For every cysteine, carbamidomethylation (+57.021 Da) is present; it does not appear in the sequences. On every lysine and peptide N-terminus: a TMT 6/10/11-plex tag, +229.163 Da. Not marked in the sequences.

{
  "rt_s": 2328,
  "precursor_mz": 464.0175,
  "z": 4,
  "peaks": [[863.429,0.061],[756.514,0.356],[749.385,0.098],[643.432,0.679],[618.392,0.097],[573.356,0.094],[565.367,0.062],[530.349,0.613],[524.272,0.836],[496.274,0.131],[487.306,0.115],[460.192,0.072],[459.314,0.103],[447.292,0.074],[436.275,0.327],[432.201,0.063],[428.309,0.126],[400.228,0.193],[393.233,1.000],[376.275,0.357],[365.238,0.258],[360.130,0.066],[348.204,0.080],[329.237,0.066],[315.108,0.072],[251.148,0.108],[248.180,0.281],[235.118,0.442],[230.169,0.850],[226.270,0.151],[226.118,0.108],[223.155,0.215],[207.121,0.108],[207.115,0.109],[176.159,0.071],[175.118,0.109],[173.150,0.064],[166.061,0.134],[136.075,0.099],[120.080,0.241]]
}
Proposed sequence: YMPQNPHIIAT[-18.0106]K
Assignment confidence: probable
Modified residues: dehydration on T11
Calculated monoisotopic mass: 1852.0435 Da
Error: -1.4 ppm
Cleavages seen: 10 of 11
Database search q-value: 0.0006
Organism: Homo sapiens
Order taken from the database: P3-Q4
Peak annotations: 393.233 -> b1; 230.169 -> tag ion; 524.272 -> b2; 643.432 -> y4; 530.349 -> y3; 235.118 -> internal-PH; 376.275 -> y1; 756.514 -> y5; 365.238 -> a1; 223.155 -> internal-HI-28; 496.274 -> a2; 487.306 -> y7-17^2; 226.118 -> internal-PQ; 251.148 -> internal-HI; 459.314 -> y2; 136.075 -> imm. Y; 749.385 -> b4; 348.204 -> internal-PHI; 447.292 -> y6^2; 863.429 -> b5

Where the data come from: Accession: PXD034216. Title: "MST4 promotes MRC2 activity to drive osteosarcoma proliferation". Source species: Homo sapiens. Experimental condition: strain: SaOS-2; material: osteosarcoma cells; tmt mix: MST4 overexpression and empty vector control, three replicates each. Digestion: trypsin. The spectra come from Orbitrap Fusion, and fragmentation was by HCD.